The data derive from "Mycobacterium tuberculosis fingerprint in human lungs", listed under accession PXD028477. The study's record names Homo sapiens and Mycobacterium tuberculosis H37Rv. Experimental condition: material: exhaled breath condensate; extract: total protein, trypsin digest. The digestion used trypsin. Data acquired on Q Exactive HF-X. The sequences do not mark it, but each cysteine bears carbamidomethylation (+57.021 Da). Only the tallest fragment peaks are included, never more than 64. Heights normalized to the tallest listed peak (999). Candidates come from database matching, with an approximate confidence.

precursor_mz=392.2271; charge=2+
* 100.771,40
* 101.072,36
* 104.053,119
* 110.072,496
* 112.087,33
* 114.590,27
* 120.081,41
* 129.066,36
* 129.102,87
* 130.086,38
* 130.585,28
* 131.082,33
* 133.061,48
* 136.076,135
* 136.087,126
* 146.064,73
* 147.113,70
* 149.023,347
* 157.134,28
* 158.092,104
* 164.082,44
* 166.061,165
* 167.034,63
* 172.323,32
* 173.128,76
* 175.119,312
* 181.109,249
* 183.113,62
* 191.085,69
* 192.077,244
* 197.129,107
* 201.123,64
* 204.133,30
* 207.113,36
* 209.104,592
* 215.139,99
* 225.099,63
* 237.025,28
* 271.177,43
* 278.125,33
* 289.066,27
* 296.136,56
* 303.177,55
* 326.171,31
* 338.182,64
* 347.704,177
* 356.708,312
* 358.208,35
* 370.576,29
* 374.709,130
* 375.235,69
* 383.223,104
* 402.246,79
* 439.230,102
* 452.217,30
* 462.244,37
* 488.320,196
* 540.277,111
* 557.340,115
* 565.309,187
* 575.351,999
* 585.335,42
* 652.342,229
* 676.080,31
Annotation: immonium H 110.072 | immonium R-NH3 112.087 | y1-NH3 158.092 | int(SL-CO) 173.128 | y1 175.119 | a2 181.109 | int(SL-H2O) 183.113 | int(SL) 201.123 | b2 209.104 | int(HS) 225.099 | y2-NH3 271.177 | b3-H2O 278.125 | b3 296.136 | int(HSL) 338.182 | y6-H2O(2+) 347.704 | y6(2+) 356.708 | y3-NH3 358.208 | y3 375.235 | p-H2O(2+) 383.223 | y4 488.320 | y5-H2O 557.340 | y5 575.351
First choice: AHSLSLR (confidence 99%)
PTMs: none; Formula: C33H58N12O10; Matched intensity: 56%; From protein: Ketol-acid reductoisomerase (NADP(+)) (ilvC, P9WKJ7); Residues: 32-38; Taxon: Mycobacterium tuberculosis; Precursor neutral mass: 782.440 Da; Cleavage: one end was not made by the enzyme; Residues the ladder does not order: S5-L6